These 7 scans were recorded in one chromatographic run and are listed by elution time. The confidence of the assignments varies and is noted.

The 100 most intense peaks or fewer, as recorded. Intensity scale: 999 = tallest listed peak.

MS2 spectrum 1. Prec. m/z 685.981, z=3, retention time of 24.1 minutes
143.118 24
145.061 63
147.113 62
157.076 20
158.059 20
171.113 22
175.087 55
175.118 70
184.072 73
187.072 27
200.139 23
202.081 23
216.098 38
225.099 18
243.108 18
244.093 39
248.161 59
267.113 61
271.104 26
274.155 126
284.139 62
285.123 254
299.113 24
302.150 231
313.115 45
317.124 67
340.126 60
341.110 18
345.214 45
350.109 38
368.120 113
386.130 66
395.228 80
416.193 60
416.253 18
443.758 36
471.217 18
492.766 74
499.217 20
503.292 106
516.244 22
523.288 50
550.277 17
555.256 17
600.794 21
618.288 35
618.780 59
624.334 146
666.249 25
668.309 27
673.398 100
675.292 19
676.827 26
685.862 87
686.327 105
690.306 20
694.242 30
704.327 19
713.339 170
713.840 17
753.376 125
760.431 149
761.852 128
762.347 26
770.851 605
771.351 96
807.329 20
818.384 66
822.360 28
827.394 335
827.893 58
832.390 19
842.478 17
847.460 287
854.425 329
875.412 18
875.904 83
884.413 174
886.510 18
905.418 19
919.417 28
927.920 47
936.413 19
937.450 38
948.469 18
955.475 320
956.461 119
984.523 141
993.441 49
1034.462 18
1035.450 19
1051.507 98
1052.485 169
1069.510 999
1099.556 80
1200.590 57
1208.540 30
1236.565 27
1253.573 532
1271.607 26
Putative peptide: GSGSNLDN[Ammonia-loss]GATDHSSGISQIR
Probability correct: 70%
Other candidates: other (30%)
Assigned peaks:
- y(1), 175.118
- y(4), 503.292
- y(6), 673.398
- y(7), 760.431
- y(8), 847.460
- y(9), 984.523
- y(9)^2+, 492.766
- y(10), 1099.556
- y(10)^2+, 550.277
- y(11), 1200.590
- y(11)^2+, 600.794
- y(14)^2+, 713.339
- y(15)^2+, 770.851
- y(16)^2+, 827.394
- y(17)^2+, 884.413
- y(18)^2+, 927.920
- b(2), 145.061
- b(3), 202.081
- b(6), 516.244
- y(14)-H2O^2+, 704.327
- y(15)-H2O^2+, 761.852
- y(16)-H2O^2+, 818.384
- y(17)-H2O^2+, 875.412
- y(17)-NH3^2+, 875.904
- y(18)-NH3^2+, 919.417
- b(3)-H2O, 184.072
- b(4)-H2O, 271.104
- b(5)-NH3, 386.130
- b(6)-NH3, 499.217
- internal-DHS, 340.126
- internal-DN[Ammonia-loss]GA, 341.110
- y(14)^2+ M+1, 713.840
- y(15)-H2O^2+ M+1, 762.347
- y(15)^2+ M+1, 771.351
- y(16)^2+ M+1, 827.893

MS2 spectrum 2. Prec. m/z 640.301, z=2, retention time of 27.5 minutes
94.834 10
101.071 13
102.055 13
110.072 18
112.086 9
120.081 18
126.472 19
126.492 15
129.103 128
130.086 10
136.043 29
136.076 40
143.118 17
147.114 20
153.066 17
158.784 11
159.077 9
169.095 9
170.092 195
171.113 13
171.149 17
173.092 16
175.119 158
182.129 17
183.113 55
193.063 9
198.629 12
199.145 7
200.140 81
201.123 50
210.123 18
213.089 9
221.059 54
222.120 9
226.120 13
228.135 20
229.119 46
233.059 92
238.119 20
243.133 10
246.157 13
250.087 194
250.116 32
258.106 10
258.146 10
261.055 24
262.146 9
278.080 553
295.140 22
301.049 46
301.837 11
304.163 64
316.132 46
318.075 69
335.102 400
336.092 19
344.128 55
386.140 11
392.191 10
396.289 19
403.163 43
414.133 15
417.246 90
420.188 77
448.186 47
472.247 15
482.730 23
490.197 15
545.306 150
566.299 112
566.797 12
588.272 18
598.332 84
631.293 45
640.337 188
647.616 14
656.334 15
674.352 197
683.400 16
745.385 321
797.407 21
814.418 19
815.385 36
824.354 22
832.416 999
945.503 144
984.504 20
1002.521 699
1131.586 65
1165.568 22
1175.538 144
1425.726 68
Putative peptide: NM[Dioxidation]GLSAEQLER
Probability correct: 90%
Formula: C50H86N16O21S
Bonds covered: 9 of 10
Residues the ladder does not order: N1-M2
Assigned peaks:
- y(1), 175.119
- y(2), 304.163
- y(3), 417.246
- y(4), 545.306
- y(5), 674.352
- y(6), 745.385
- y(7), 832.416
- y(8), 945.503
- y(9), 1002.521
- b(2), 278.080
- b(3), 335.102
- b(4), 448.186
- y(5)-H2O, 656.334
- y(7)-NH3, 815.385
- y(9)-H2O, 984.504
- b(2)-NH3, 261.055
- b(3)-NH3, 318.075
- a(2), 250.087
- a(4), 420.188
- precursor-H2O^2+, 631.293
- internal-GL-CO, 143.118
- internal-SA, 159.077
- internal-GL, 171.113
- internal-LS-H2O, 183.113
- internal-M[Dioxidation]G-CO, 193.063
- internal-LS, 201.123
- internal-M[Dioxidation]G, 221.059
- internal-LE, 243.133
- internal-EQ, 258.106
- internal-GLS, 258.146
- imm Q, 101.071
- imm E, 102.055
- imm R-NH3, 112.086

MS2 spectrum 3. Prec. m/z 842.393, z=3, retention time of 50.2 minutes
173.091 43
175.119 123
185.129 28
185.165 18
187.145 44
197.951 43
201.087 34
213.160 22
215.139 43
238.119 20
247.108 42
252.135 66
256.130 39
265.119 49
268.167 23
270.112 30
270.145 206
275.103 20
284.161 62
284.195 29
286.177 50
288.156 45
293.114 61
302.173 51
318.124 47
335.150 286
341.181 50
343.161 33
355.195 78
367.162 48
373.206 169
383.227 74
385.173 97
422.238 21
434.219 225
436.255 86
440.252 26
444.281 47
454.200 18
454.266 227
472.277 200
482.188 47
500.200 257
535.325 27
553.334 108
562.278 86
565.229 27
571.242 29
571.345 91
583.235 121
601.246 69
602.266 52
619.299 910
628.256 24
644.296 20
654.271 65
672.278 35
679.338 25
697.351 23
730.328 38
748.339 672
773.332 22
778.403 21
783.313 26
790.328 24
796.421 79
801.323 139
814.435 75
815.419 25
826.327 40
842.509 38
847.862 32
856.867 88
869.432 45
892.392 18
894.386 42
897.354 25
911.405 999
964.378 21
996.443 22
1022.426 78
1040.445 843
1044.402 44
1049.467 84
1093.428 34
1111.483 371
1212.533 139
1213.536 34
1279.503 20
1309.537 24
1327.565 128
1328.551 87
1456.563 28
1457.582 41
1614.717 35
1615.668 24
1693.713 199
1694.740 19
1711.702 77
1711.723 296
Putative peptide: VSTIAVGDAPGTEDTAEYEGQVC[Carbamidomethyl]R
Probability correct: 90%
Formula: C104H165N29O42S
Bonds covered: 15 of 23
Cleavage: one end was not made by the enzyme
Residues the ladder does not order: V1-T3, I4-A5, G7-A9, P10-E13
Assigned peaks:
- y(1), 175.119
- y(2), 335.150
- y(3), 434.219
- y(4), 562.278
- y(5), 619.299
- y(6), 748.339
- y(7), 911.405
- y(8), 1040.445
- y(9), 1111.483
- y(10), 1212.533
- y(11), 1327.565
- y(15), 1711.723
- b(3), 288.156
- b(5), 472.277
- b(6), 571.345
- b(9), 814.435
- y(2)-NH3, 318.124
- y(5)-NH3, 602.266
- y(6)-H2O, 730.328
- y(7)-NH3, 894.386
- y(15)-H2O, 1693.713
- b(3)-H2O, 270.145
- b(4)-H2O, 383.227
- b(5)-H2O, 454.266
- b(6)-H2O, 553.334
- b(9)-H2O, 796.421
- a(5), 444.281
- internal-TA, 173.091
- internal-IA, 185.129
- internal-TI-CO, 187.145
- internal-AE, 201.087
- internal-TI, 215.139
- internal-PGT-H2O, 238.119
- internal-PGT, 256.130
- internal-EY-CO, 265.119
- internal-TIA-H2O, 268.167
- internal-EY-H2O, 275.103
- internal-STI-H2O, 284.161
- internal-IAV, 284.195
- internal-TIA, 286.177
- internal-EY, 293.114
- internal-STI, 302.173
- internal-AVGD, 343.161
- internal-STIA, 373.206
- internal-PGTE, 385.173
- internal-PGTED, 500.200
- internal-PGTEDT, 601.246
- y(10) M+1, 1213.536

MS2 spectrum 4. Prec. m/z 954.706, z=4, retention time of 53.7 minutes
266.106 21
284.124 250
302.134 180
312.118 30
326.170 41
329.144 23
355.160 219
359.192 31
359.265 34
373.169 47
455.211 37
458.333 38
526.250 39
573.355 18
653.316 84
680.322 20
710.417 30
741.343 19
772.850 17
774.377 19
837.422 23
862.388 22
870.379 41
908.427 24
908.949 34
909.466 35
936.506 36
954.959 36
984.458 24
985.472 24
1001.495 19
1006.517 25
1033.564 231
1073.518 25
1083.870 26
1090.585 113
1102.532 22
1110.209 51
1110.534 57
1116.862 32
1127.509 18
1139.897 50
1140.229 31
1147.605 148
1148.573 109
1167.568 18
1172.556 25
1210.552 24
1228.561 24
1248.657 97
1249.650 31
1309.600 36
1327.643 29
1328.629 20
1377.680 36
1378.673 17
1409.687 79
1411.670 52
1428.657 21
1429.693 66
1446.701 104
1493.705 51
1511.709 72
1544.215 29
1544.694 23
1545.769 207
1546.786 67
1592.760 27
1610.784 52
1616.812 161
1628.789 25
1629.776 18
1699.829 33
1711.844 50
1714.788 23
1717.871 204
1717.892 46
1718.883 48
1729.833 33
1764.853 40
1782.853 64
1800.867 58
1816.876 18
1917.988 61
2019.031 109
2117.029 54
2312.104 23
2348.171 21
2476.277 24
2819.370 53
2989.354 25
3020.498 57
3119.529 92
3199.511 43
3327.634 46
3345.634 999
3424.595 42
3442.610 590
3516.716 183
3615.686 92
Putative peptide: AETAPEVEASQEKETVTTVTAVS[Phospho]ETGGPPEHDVVLK
Probability correct: 98%
Formula: C159H260N41O65P
Bonds covered: 18 of 35
Residues the ladder does not order: A1-E2, P5-V16, T18-V19, A21-V22, P29-E30, V34-K36
Assigned peaks:
- y(3), 359.265
- y(4), 458.333
- y(5), 573.355
- y(6), 710.417
- y(8), 936.506
- y(9), 1033.564
- y(10), 1090.585
- y(11), 1147.605
- y(12), 1248.657
- y(13), 1377.680
- y(14), 1544.694
- y(14)^2+, 772.850
- y(16), 1714.788
- y(17)^2+, 908.427
- y(20), 2117.029
- y(34), 3615.686
- b(3), 302.134
- b(4), 373.169
- b(17), 1800.867
- y(14)-H3PO4, 1446.701
- y(15)-H3PO4, 1545.769
- y(16)-H3PO4, 1616.812
- y(17)-H3PO4, 1717.871
- y(19)-H3PO4, 1917.988
- y(20)-H3PO4, 2019.031
- y(23)-H3PO4, 2348.171
- y(24)-H3PO4, 2476.277
- y(29)-H3PO4, 3020.498
- y(30)-H3PO4, 3119.529
- y(30)-H2O, 3199.511
- y(32)-H3PO4, 3345.634
- b(3)-H2O, 284.124
- b(4)-H2O, 355.160
- b(7)-H2O, 680.322
- b(14)-H2O^2+, 741.343
- b(17)-H2O, 1782.853
- b(34)-H3PO4^2+, 1729.833
- internal-PEV, 326.170
- internal-KET, 359.192
- internal-PEVE, 455.211
- internal-PEVEA, 526.250
- y(12) M+1, 1249.650
- y(13) M+1, 1378.673
- y(17)-H3PO4 M+1, 1718.883

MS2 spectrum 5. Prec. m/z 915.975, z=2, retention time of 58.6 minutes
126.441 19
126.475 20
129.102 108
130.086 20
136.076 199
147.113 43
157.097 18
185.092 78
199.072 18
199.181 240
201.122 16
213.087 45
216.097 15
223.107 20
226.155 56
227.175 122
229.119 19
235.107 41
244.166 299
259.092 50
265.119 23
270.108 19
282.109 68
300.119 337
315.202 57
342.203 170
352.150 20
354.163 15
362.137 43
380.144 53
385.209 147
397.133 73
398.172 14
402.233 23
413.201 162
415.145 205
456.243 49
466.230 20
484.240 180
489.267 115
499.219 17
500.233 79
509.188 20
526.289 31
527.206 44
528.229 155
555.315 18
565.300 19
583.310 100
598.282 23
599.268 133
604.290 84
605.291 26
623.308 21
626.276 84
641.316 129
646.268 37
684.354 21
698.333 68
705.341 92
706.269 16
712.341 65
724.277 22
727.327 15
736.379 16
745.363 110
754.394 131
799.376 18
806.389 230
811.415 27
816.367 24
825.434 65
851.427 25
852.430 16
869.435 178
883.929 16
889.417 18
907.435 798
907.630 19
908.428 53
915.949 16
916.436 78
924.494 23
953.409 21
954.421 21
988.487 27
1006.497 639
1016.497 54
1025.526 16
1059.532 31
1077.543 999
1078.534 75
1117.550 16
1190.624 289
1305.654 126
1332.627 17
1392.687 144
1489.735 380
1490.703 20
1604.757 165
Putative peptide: LLDPSDIAVTTTDSSAPK
Probability correct: 99%
Formula: C78H131N19O31
Bonds covered: 16 of 17
Cleavage: one end was not made by the enzyme
Residues the ladder does not order: none
Assigned peaks:
- y(1), 147.113
- y(2), 244.166
- y(3), 315.202
- y(4), 402.233
- y(5), 489.267
- y(6), 604.290
- y(7), 705.341
- y(8), 806.389
- y(9), 907.435
- y(10), 1006.497
- y(11), 1077.543
- y(12), 1190.624
- y(13), 1305.654
- y(14), 1392.687
- y(15), 1489.735
- y(15)^2+, 745.363
- y(16), 1604.757
- b(2), 227.175
- b(3), 342.203
- b(5), 526.289
- b(6), 641.316
- b(7), 754.394
- b(8), 825.434
- b(9), 924.494
- y(1)-H2O, 129.102
- y(1)-NH3, 130.086
- y(2)-H2O, 226.155
- y(4)-NH3, 385.209
- y(9)-H2O, 889.417
- y(10)-H2O, 988.487
- y(11)-H2O, 1059.532
- b(6)-H2O, 623.308
- b(7)-H2O, 736.379
- a(2), 199.181
- internal-PS-CO, 157.097
- internal-PS, 185.092
- internal-VT, 201.122
- internal-DP, 213.087
- internal-LD, 229.119
- internal-DPS-H2O, 282.109
- internal-DPS, 300.119
- internal-LDPS, 413.201
- internal-DPSD, 415.145
- internal-PSDIA, 484.240
- internal-PSDIAV, 583.310
- y(6) M+1, 605.291

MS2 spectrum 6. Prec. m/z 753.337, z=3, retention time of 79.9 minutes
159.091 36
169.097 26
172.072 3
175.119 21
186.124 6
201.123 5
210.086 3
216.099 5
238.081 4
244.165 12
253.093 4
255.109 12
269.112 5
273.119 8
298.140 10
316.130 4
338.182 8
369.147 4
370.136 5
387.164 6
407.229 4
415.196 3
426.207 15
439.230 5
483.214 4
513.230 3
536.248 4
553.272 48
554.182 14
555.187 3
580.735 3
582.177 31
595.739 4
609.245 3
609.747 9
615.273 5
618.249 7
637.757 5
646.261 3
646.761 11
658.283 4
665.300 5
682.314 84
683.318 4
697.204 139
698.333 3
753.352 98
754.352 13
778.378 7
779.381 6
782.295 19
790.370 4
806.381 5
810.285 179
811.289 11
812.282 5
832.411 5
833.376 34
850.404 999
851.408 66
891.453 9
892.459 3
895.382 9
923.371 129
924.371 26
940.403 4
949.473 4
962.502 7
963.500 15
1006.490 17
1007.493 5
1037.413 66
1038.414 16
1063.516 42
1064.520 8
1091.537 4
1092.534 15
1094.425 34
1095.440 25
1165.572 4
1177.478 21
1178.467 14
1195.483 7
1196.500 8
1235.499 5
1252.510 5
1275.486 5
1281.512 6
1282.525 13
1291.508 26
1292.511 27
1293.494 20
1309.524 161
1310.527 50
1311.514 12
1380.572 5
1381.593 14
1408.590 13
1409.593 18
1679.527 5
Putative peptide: C[Pyro-carbamidomethyl]DWHDLLNGTGGVPAENTYR
Probability correct: 70%
Other candidates: other (30%)
Assigned peaks:
- y(1), 175.119
- y(2), 338.182
- y(3), 439.230
- y(4), 553.272
- y(5), 682.314
- y(7), 850.404
- y(8), 949.473
- y(9), 1006.490
- y(10), 1063.516
- b(4), 582.177
- b(5), 697.204
- b(6), 810.285
- b(7), 923.371
- b(8), 1037.413
- b(9), 1094.425
- b(10), 1195.483
- b(11), 1252.510
- b(12), 1309.524
- b(13), 1408.590
- y(4)-NH3, 536.248
- y(7)-NH3, 833.376
- b(10)-H2O, 1177.478
- b(12)-H2O, 1291.508
- b(12)-H2O^2+, 646.261
- a(4), 554.182
- a(6), 782.295
- internal-PA, 169.097
- internal-NG, 172.072
- internal-NT, 216.099
- internal-HD, 253.093
- internal-NGT-H2O, 255.109
- internal-NGT, 273.119
- internal-PAE, 298.140
- internal-PAENT, 513.230
- imm W, 159.091
- a(4) M+1, 555.187
- y(5) M+1, 683.318
- b(6) M+1, 811.289
- y(7) M+1, 851.408
- b(7) M+1, 924.371
- y(9) M+1, 1007.493
- b(8) M+1, 1038.414
- y(10) M+1, 1064.520
- b(12)-H2O M+1, 1292.511
- b(12) M+1, 1310.527
- b(13) M+1, 1409.593

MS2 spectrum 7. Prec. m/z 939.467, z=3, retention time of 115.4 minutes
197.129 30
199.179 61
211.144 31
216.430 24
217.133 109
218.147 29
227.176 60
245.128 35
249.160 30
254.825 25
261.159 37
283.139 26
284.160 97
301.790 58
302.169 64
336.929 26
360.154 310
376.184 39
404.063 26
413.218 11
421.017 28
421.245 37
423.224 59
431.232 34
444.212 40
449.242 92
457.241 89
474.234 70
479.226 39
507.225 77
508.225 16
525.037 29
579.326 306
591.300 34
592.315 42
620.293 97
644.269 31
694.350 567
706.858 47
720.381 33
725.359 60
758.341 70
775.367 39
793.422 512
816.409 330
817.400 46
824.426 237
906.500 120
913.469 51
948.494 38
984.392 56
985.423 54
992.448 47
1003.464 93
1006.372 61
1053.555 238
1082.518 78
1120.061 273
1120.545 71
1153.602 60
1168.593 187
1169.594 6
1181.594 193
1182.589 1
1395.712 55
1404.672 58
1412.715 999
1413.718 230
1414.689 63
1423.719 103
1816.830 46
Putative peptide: ILNSESMLDTNSVPFDFLVN[Deamidated]GSFLR
Probability correct: 90%
Formula: C126H194N30O41S
Bonds covered: 10 of 24
Residues the ladder does not order: N3-M7, L8-D9, T10-V13, P14-F15, G21-R25
Assigned peaks:
- y(5), 579.326
- y(6), 694.350
- y(7), 793.422
- y(8), 906.500
- y(9), 1053.555
- y(10), 1168.593
- y(12), 1412.715
- y(12)^2+, 706.858
- b(2), 227.176
- b(7), 775.367
- b(9), 1003.464
- b(13), 1404.672
- y(12)-NH3, 1395.712
- b(7)-NH3, 758.341
- a(2), 199.179
- internal-VP, 197.129
- internal-PF-CO, 217.133
- internal-PF, 245.128
- internal-FL, 261.159
- internal-SVP, 284.160
- internal-PFD, 360.154
- internal-DFL, 376.184
- internal-PFDF, 507.225
- internal-PFDF M+1, 508.225
- y(10) M+1, 1169.594
- y(12) M+1, 1413.718

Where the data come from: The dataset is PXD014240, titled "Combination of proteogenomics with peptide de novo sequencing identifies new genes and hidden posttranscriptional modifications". The sample was sourced from Sordaria macrospora. Recorded for this sample: strain: R19027 (wild type); genotype: wild type; genome: PRJNA391581; material: mycelium; time: 7 days; medium: BMM liquid medium; method: trypsin digestion, pH 8. The proteins had been digested by trypsin.